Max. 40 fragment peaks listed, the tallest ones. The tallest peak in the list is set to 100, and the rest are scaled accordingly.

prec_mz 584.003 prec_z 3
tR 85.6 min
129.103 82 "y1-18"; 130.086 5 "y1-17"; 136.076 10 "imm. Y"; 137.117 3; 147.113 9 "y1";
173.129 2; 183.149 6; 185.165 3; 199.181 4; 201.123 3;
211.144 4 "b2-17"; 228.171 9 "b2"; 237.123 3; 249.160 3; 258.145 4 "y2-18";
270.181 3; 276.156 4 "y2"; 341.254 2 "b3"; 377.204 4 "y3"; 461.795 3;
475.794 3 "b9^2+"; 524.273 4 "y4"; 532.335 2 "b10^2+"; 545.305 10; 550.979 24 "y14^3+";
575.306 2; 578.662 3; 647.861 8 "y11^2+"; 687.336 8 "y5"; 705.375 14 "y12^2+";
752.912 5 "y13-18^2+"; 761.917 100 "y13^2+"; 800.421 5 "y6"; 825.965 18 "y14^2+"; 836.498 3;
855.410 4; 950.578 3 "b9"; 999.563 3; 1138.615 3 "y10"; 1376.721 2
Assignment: VKIDRPAGIIYFTQ(deam)K, 99%
Modifications: deamidation on Q14; Molecular formula: C82H132N20O22; Share of listed intensity explained: 85%; Backbone bonds with an ion: 11 of 14; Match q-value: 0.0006; Source protein: GH11341p (Rpn5, Q9V3Z4); Position in protein: 445-459; Species: Drosophila melanogaster; Precursor neutral mass: 1748.987 Da; Order not shown by the fragments: P6-I9

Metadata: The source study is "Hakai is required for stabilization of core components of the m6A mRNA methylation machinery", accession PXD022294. The sample was taken from Drosophila melanogaster. Sample conditions: strain: S2R+; material: cells; silac mix: Hakai knockdown (heavy) vs lacZ control knockdown (light), forward. Digest: trypsin. For these measurements the instrument was Q Exactive Plus and fragmentation was done by HCD.